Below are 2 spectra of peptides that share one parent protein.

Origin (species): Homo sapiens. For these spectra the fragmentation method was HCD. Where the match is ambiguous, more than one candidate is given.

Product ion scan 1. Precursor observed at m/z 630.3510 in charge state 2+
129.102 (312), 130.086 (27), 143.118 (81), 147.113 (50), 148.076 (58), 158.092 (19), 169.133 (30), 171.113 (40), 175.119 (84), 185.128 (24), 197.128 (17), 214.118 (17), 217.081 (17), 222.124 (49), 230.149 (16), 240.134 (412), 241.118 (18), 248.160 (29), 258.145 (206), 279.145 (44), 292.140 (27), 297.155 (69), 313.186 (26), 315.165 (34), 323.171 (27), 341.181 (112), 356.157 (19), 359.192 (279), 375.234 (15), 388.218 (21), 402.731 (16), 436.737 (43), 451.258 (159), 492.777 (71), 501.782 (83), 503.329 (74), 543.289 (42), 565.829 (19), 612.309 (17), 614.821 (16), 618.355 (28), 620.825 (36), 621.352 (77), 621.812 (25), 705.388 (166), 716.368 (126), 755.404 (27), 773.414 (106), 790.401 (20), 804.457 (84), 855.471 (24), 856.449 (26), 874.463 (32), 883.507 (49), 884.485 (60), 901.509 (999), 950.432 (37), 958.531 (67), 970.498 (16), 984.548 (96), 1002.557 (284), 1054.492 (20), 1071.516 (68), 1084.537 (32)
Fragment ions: y1-H2O at 129.102, y1-NH3 at 130.086, y1 at 147.113, int(PV-CO) at 169.133, int(PV) at 197.128, a2 at 230.149, b2-H2O at 240.134, b2-NH3 at 241.118, y2 at 248.160, b2 at 258.145, b3-H2O at 341.181, b3 at 359.192, y7 2+ at 402.731, y8 2+ at 451.258, y9-H2O 2+ at 492.777, y9 2+ at 501.782, y4 at 503.329, y10 2+ at 565.829, y5 at 618.355, precursor-H2O 2+ at 621.352, y6 at 705.388, y7 at 804.457, y8-H2O at 883.507, y8-NH3 at 884.485, y8 at 901.509, y9-H2O at 984.548, y9 at 1002.557
Candidates: {"EKTPVSDRVTK": 0.99}

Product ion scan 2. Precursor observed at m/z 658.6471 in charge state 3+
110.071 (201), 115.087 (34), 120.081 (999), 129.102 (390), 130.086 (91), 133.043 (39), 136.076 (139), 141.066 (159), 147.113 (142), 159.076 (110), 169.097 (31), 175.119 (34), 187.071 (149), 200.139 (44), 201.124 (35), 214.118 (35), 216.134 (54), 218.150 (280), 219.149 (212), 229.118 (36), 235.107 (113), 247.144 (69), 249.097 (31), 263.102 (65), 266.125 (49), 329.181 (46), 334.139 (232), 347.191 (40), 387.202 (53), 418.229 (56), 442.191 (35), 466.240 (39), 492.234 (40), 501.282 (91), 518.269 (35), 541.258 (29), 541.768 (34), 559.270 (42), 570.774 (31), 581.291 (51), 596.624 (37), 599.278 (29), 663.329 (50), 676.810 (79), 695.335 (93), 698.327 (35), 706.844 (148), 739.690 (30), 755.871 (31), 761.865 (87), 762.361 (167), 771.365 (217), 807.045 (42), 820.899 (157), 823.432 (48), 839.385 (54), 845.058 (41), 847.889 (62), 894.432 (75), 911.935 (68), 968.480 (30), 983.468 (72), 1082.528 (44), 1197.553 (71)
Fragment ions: immonium F at 120.081, y1-H2O at 129.102, y1-NH3 at 130.086, immonium C(cam) at 133.043, immonium Y at 136.076, y1 at 147.113, a2 at 159.076, b2 at 187.071, y2-H2O at 200.139, y2-NH3 at 201.124, int(SK) at 216.134, y2 at 218.150, int(FV-CO) at 219.149, int(VE) at 229.118, int(YA) at 235.107, int(FV) at 247.144, int(DF) at 263.102, y3-H2O at 329.181, b3 at 334.139, y3 at 347.191, y4 at 418.229, y8 2+ at 492.234, y9 2+ at 541.768, y5 at 581.291, y15 3+ at 596.624, y10 2+ at 599.278, y11 2+ at 663.329, y6 at 695.335, y12-NH3 2+ at 698.327, y12 2+ at 706.844, y13-H2O 2+ at 762.361, y13 2+ at 771.365, y14 2+ at 820.899, y7 at 823.432, y15 2+ at 894.432, y8 at 983.468, y9 at 1082.528, y10 at 1197.553
Candidates: {"ADFVESKDVC(+57.02)KNYAEAK": 0.99}

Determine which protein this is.
Albumin (ALB, P02768).

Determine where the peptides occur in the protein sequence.
ADFVESKDVCKNYAEAK (331-347), EKTPVSDRVTK (489-499).

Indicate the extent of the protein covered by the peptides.
5% of the sequence (28 out of 609 residues).